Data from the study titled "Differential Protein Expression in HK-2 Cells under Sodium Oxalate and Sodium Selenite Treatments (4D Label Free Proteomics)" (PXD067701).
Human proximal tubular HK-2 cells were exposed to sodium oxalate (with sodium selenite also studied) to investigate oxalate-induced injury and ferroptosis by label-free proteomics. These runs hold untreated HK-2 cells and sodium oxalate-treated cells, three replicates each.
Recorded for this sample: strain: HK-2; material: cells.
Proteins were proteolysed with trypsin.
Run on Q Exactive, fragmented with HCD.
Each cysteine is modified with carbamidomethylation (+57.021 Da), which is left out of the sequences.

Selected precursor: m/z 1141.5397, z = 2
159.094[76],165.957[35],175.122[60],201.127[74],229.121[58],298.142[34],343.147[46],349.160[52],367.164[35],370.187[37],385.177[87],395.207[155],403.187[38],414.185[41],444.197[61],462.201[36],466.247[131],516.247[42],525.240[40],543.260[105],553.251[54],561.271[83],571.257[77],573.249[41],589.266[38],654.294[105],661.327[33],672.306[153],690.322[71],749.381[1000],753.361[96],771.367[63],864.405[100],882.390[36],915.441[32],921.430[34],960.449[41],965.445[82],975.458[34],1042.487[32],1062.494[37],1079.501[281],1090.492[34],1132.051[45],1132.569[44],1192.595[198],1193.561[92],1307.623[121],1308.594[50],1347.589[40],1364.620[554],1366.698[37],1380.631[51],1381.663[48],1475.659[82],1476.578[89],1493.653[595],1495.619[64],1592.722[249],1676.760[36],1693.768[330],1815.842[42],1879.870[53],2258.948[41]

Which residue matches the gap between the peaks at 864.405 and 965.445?
Delta = 101.040; match: threonine (T) (residue mass 101.048).

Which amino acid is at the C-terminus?
Arginine [R].

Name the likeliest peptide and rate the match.
EVSSWTVEGDINTDPWAGYR (almost certain)

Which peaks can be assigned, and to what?
175.122 (y1 +R); 395.207 (y3 +GY); 466.247 (y4 +A); 749.381 (y6 +PW); 864.405 (y7 +D); 965.445 (y8 +T); 1079.501 (y9 +N); 1192.595 (y10 +I); 1307.623 (y11 +D); 654.294 (y11²⁺); 1364.620 (y12 +G); 1493.653 (y13 +E); 1592.722 (y14 +V); 1693.768 (y15 +T); 1879.870 (y16 +W); 229.121 (b2 +EV); 403.187 (b4 +SS); 589.266 (b5 +W); 690.322 (b6 +T); 975.458 (b9 +VEG); 1090.492 (b10 +D); 1062.494 (y9-NH3); 1347.589 (y12-NH3); 1475.659 (y13-H2O); 1676.760 (y15-NH3); 298.142 (b3-H2O); 385.177 (b4-H2O); 571.257 (b5-H2O); 672.306 (b6-H2O); 771.367 (b7-H2O); 201.127 (a2); 561.271 (a5); 462.201 (internal-SSWT); 516.247 (internal-WTVE); 159.094 (imm W)

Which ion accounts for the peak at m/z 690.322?
The peak at m/z 690.322 is b6: the first 6 residues (EVSSWT), charge 1+.

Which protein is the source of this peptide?
Methionine aminopeptidase 1 (METAP1, P53582), residues 63 to 82.

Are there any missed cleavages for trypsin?
No.

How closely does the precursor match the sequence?
Since the calculated m/z is 1141.5216, the error works out to +15.8 ppm.